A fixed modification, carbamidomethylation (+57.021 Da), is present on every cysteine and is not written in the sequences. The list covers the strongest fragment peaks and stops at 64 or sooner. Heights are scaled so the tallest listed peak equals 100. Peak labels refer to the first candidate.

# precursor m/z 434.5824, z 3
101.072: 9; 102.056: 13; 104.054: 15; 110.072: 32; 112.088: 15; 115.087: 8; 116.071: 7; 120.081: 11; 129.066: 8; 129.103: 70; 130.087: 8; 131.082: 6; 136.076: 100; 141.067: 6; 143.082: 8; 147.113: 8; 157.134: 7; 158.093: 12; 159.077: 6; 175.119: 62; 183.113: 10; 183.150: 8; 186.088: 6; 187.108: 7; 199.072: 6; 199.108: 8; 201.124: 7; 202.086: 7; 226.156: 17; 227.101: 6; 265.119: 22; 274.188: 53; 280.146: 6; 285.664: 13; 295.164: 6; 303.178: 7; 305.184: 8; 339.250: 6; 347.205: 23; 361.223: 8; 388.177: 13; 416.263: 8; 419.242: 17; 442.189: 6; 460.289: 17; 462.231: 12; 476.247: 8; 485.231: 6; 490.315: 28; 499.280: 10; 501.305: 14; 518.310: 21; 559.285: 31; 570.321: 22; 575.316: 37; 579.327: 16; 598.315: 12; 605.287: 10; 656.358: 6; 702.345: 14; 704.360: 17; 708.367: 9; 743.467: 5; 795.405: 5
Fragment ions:
mz,ion
112.09,R-NH3 immonium
120.08,b2-NH3²⁺
136.08,Y immonium
158.09,y1-NH3
175.12,y1
280.15,y5²⁺
347.21,y3
419.24,b3
462.23,y4
490.32,a4
518.31,b4
559.29,y5
Candidates, best first:
* RVYVPKPDATR (high, 99%)
Modifications: none
Formula: C58H96N18O16
Calculated monoisotopic mass: 1300.7252 Da
Error: +0.2 ppm
Matched intensity: 34%
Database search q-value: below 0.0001
Residues whose order the peaks leave open: R1-Y3, P5-K6, A9-T10

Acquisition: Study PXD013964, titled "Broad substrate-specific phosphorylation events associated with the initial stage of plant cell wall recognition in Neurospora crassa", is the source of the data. Source organism: Neurospora crassa. Recorded for this sample: strain: FGSC 2489; genotype: wild type; medium: Vogel's salts, pre-grown on 2% sucrose; treatment: cellobiose; dose: 0.5%; time: 2 minute. The protein sample was treated with trypsin for digestion. MS instrument: Q Exactive.